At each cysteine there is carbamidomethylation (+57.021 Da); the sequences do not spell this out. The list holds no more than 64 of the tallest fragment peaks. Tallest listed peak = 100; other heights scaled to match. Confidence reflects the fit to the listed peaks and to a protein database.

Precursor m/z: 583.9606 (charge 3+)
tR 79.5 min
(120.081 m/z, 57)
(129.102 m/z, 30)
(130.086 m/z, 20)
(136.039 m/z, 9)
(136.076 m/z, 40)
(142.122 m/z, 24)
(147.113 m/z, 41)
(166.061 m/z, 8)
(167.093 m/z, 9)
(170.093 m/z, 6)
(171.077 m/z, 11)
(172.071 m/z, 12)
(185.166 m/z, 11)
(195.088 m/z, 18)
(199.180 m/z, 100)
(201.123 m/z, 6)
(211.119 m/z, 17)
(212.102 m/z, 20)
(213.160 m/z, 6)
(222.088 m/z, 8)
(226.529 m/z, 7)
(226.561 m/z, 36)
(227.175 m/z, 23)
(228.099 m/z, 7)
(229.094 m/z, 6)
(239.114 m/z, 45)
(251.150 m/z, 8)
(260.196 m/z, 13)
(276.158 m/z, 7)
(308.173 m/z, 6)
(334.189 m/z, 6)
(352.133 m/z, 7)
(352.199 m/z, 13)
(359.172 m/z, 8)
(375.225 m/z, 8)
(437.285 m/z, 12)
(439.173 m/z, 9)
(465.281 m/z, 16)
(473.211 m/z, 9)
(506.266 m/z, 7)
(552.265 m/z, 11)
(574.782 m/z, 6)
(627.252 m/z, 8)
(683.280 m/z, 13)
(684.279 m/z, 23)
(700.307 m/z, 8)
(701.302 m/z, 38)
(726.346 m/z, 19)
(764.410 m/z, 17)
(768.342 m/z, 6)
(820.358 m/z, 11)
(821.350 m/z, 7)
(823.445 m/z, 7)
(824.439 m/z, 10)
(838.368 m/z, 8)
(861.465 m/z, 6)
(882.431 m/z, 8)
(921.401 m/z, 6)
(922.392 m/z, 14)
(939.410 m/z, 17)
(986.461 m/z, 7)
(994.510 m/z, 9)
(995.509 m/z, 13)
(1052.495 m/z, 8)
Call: VLIHWDPYGYMVEK
Posterior probability: 0.99
Modified residues: none | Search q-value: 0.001 | Order not shown by the fragments: V1-L2, I3-D6, G9-Y10
Fragment annotation: y_1-H2O = 129.102 | y_1-NH3 = 130.086 | Imm-Y = 136.076 | y_1 = 147.113 | a_2 = 185.166 | b_2 = 213.160 | y_2 = 276.158 | y_3 = 375.225 | y_4 = 506.266 | y_6 = 726.346 | b_6 = 764.410 | b_7 = 861.465 | y_8 = 986.461

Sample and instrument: This one is from Fervidobacterium changbaicum. The sample: strain: CBS-1; genome: CP026721. Cleaved with trypsin. Acquisition was done on Orbitrap Exploris 480.